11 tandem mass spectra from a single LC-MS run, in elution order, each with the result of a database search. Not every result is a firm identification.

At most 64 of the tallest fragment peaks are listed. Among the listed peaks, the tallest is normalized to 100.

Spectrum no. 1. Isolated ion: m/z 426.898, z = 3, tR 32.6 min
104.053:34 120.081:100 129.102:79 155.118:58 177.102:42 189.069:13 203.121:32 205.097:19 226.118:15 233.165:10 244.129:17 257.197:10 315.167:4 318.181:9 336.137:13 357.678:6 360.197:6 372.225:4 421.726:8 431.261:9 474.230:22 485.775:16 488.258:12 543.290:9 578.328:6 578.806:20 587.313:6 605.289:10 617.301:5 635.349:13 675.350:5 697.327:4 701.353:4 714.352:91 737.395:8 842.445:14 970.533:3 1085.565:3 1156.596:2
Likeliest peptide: TRSEINFGQVK, fairly high
Calculated monoisotopic mass: 1277.6728 Da | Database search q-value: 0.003 | Residues whose order the peaks leave open: T1-E4, G8-K11
What each peak is: y4 at 431.26, y5 at 578.33, b4 at 474.23, b5 at 587.31, b6 at 701.35, y1-H2O at 129.10, y6-NH3 at 675.35, immonium F at 120.08
Probably co-isolated: VMGFLADKKPEQGQR [z=4] - y3 at 360.20, y4 at 488.26, y5 at 617.30, y6 at 714.35, y7 at 842.45, y9 at 1085.57

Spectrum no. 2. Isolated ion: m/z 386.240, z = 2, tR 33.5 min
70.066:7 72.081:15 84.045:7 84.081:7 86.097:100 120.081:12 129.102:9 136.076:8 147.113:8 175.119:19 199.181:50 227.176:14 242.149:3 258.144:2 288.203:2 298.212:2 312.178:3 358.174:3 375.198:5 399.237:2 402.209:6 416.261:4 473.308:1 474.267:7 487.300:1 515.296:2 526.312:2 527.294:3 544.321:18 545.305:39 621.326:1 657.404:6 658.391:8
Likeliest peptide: LLAVAER, high
Calculated monoisotopic mass: 770.4650 Da | Residues whose order the peaks leave open: A5-E6
What each peak is: y1 at 175.12, y3 at 375.20, y4 at 474.27, y5 at 545.31, y6 at 658.39, b2 at 227.18, b3 at 298.21, y3-NH3 at 358.17, y5-H2O at 527.29, a2 at 199.18, AVA internal at 242.15, immonium V at 72.08, immonium E-H2O at 84.05, immonium L/I at 86.10

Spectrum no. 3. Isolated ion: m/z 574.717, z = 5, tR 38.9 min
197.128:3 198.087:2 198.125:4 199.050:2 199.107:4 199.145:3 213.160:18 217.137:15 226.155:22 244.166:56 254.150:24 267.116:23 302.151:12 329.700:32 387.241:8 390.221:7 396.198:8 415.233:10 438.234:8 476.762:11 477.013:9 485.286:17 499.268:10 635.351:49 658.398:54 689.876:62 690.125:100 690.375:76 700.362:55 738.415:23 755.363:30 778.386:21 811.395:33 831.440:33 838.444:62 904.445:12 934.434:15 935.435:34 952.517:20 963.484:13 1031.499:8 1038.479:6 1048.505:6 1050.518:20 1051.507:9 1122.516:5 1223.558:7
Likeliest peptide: IDNRPLEKPYIREEDKSKPGFLPK, low
What each peak is: y2 at 244.17, y6 at 658.40, y6++ at 329.70, y16++ at 952.52, y16+++ at 635.35, b4 at 499.27, b7 at 838.44, y2-H2O at 226.16, PGF internal at 302.15, PGFL internal at 415.23

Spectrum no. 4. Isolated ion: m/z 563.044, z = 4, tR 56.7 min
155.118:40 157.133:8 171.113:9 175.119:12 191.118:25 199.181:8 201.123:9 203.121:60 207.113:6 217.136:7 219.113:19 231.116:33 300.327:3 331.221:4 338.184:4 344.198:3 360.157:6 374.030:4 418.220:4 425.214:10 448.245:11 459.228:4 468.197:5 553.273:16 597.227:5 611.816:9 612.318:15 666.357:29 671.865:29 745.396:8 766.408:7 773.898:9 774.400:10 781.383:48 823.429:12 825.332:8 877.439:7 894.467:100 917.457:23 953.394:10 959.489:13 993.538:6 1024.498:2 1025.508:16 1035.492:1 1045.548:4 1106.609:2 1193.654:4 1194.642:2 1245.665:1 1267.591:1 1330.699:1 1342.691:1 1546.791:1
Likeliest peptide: FAIGSQVSEHSIVQDFTKQK, high
Calculated monoisotopic mass: 2248.1488 Da | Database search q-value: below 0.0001 | Residues whose order the peaks leave open: F1-A2, G4-Q6, S8-H10, S11-I12, D15-K20
What each peak is: y6 at 766.41, y7 at 894.47, y8 at 993.54, y10 at 1193.65, y13 at 1546.79, y13++ at 773.90, y14++ at 823.43, y17++ at 959.49, b2 at 219.11, y7-NH3 at 877.44, a2 at 191.12, HSI internal at 338.18, y13++ 13C at 774.40

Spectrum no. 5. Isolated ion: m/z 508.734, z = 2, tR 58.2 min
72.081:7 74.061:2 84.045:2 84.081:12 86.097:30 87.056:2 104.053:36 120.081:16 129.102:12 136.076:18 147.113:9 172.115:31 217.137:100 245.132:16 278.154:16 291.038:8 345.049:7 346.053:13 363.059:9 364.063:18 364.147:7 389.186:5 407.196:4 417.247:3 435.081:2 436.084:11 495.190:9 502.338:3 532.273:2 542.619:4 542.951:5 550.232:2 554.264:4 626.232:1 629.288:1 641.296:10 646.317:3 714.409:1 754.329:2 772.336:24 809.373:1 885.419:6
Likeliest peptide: MIMSFEMK, high
Calculated monoisotopic mass: 1015.4541 Da | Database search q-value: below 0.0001 | Residues whose order the peaks leave open: none
What each peak is: y1 at 147.11, y2 at 278.15, y3 at 407.20, y4 at 554.26, y5 at 641.30, y6 at 772.34, y7 at 885.42, b2 at 245.13, y1-H2O at 129.10, y3-H2O at 389.19, y6-H2O at 754.33, a2 at 217.14, MSFE internal at 495.19, immonium E-H2O at 84.05, immonium K-NH3 at 84.08, immonium L/I at 86.10, immonium M at 104.05, immonium F at 120.08

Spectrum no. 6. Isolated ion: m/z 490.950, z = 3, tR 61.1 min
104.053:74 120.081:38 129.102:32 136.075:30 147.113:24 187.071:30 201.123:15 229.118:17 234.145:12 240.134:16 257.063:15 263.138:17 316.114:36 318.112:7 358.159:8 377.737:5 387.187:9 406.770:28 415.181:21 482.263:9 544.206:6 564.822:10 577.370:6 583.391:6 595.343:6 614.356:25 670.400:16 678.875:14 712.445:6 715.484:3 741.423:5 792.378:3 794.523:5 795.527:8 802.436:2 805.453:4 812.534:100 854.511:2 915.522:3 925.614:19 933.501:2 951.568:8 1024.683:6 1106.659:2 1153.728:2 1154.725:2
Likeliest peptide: MGEEVIPLRVLSK, high
Calculated monoisotopic mass: 1469.8276 Da | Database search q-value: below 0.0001 | Residues whose order the peaks leave open: G2-E3, L8-L11
What each peak is: y1 at 147.11, y2 at 234.15, y6 at 715.48, y7 at 812.53, y7++ at 406.77, y8 at 925.61, y9 at 1024.68, y10 at 1153.73, y10++ at 577.37, y12++ at 670.40, b3 at 318.11, y1-H2O at 129.10, y7-H2O at 794.52, GE internal at 187.07, LS internal at 201.12, EV internal at 229.12, GEE internal at 316.11, EEV internal at 358.16, GEEV internal at 415.18, immonium M at 104.05, y10 13C at 1154.73

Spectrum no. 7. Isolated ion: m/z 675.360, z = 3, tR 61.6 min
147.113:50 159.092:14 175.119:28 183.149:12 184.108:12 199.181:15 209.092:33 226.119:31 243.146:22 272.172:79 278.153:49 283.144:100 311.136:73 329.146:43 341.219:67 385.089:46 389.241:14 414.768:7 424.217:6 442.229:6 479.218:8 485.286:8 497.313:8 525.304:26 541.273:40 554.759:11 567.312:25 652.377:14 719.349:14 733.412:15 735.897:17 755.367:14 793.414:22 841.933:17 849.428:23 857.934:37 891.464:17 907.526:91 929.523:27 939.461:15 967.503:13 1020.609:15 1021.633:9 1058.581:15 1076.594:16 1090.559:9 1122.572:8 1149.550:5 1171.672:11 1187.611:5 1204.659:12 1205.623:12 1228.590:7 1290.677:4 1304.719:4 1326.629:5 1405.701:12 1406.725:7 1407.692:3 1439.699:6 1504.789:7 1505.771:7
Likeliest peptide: NKVDTYVQFPLRGLDMK, fairly high
Calculated monoisotopic mass: 2023.0561 Da | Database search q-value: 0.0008 | Residues whose order the peaks leave open: N1-K2, D4-V7, P10-D15
What each peak is: y1 at 147.11, y2 at 278.15, y8 at 929.52, y9 at 1076.59, y10 at 1204.66, y14++ at 841.93, y15++ at 891.46, b2 at 243.15, y9-H2O at 1058.58, b2-NH3 at 226.12
Probably co-isolated: EAQLPLLQDPPK [z=2] - b3 at 329.15, y3 at 341.22, b4 at 442.23, y8 at 907.53, y9 at 1020.61

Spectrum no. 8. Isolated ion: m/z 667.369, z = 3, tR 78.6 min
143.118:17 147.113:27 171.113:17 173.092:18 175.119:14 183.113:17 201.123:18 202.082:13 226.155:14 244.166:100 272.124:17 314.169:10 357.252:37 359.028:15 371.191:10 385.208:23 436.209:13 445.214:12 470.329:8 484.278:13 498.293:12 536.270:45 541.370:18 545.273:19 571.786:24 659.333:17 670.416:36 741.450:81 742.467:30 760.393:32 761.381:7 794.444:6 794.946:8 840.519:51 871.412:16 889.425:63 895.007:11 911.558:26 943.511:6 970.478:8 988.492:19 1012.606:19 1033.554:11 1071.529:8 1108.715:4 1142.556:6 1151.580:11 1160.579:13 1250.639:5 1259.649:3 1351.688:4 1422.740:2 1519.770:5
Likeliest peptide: SNTKDITEVTAVAEAILPK, high
Calculated monoisotopic mass: 1999.0837 Da | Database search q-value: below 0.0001 | Residues whose order the peaks leave open: S1-N2, T3-I6
What each peak is: y1 at 147.11, y2 at 244.17, y3 at 357.25, y4 at 470.33, y5 at 541.37, y6 at 670.42, y7 at 741.45, y8 at 840.52, y9 at 911.56, y10 at 1012.61, b2 at 202.08, b6 at 659.33, b7 at 760.39, b8 at 889.43, b8++ at 445.21, b9 at 988.49, b10++ at 545.27, b11 at 1160.58, b12 at 1259.65, y2-H2O at 226.16, y10-NH3++ at 498.29, b8-H2O at 871.41, b8-H2O++ at 436.21, b9-H2O at 970.48, b10-H2O at 1071.53, b10-H2O++ at 536.27, b11-H2O at 1142.56, b11-H2O++ at 571.79, AV-CO internal at 143.12, AV internal at 171.11, TA internal at 173.09, VT-H2O internal at 183.11, VT internal at 201.12, AEA internal at 272.12, EAI internal at 314.17, AVAE internal at 371.19, AEAI internal at 385.21

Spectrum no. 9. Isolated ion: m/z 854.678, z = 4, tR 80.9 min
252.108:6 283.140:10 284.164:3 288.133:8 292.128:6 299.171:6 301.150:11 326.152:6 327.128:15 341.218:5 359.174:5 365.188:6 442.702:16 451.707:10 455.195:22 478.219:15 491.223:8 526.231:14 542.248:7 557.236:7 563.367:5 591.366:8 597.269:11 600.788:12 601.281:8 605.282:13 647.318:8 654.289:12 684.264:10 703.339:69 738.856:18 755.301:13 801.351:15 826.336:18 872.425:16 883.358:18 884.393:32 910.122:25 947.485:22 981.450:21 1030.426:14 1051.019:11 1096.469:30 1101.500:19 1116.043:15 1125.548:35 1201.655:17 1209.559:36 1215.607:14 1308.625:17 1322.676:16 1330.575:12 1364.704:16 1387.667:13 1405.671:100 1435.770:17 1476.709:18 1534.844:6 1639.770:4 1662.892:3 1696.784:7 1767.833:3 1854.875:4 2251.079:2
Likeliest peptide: LVSTIEEDVTVEYGADIASKEFGSGFPVRDGK, low
What each peak is: y20++ at 1051.02, y23++ at 1215.61, b21++ at 1125.55, y3-H2O at 301.15

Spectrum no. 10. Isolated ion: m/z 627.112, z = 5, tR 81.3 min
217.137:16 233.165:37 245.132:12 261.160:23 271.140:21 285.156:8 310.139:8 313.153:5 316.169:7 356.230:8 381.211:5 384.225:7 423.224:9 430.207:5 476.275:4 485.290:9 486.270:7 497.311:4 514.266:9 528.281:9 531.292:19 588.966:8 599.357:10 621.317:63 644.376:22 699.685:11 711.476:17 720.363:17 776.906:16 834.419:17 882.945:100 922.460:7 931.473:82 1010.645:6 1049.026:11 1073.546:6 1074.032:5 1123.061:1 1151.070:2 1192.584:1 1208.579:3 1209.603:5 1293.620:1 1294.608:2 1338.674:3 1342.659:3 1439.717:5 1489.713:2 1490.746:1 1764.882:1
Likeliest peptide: LMALTWDGFPLHYSDSHGWGYLVPGRR, low
What each peak is: y4 at 485.29, y18++ at 1049.03, y18+++ at 699.69, y20++ at 1151.07, y21++ at 1208.58, b2 at 245.13, b3 at 316.17, a2 at 217.14

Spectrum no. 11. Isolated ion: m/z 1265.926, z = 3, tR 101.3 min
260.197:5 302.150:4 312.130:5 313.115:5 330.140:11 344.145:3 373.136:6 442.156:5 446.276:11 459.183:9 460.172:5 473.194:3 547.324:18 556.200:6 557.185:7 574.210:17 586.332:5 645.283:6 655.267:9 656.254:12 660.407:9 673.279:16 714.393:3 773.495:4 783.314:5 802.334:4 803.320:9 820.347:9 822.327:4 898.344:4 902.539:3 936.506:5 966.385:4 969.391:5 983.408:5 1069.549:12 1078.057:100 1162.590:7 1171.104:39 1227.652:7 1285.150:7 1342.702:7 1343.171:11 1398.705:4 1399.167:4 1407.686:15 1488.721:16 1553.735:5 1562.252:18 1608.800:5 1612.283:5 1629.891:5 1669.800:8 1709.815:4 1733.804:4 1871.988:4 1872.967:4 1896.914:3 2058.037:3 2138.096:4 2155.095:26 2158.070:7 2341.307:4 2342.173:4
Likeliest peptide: NSQEDVFYEDDIWPGENENGAEKVQEIITWLK, high
Calculated monoisotopic mass: 3794.7588 Da | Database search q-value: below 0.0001 | Residues whose order the peaks leave open: N1-Q3, E9-D10, D11-I12, G15-E16, N17-Q25, L31-K32
What each peak is: y2 at 260.20, y3 at 446.28, y4 at 547.32, y5 at 660.41, y6 at 773.50, y7 at 902.54, y16 at 1871.99, y16++ at 936.51, y18 at 2058.04, y19 at 2155.10, y19++ at 1078.06, y20++ at 1171.10, y22++ at 1285.15, y25++ at 1488.72, y26++ at 1562.25, y29++ at 1733.80, b3 at 330.14, b4 at 459.18, b5 at 574.21, b6 at 673.28, b7 at 820.35, b8 at 983.41, y19-NH3 at 2138.10, y19-NH3++ at 1069.55, y20-NH3++ at 1162.59, y26-NH3++ at 1553.74, b3-H2O at 312.13, b3-NH3 at 313.12, b4-NH3 at 442.16, b5-H2O at 556.20, b5-NH3 at 557.19, b6-H2O at 655.27, b6-NH3 at 656.25, b7-H2O at 802.33, b7-NH3 at 803.32, b8-NH3 at 966.39, a3 at 302.15, a6 at 645.28, EDV internal at 344.15, QED internal at 373.14

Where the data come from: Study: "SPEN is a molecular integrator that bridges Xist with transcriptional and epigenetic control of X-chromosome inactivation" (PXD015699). The biological material was derived from Mus musculus. The sample: material: nuclear extract; extract: GFP-trap immunoprecipitate. Peptides were produced with trypsin as the protease. The fragmentation method was HCD, and the measurements were made on Q Exactive HF-X.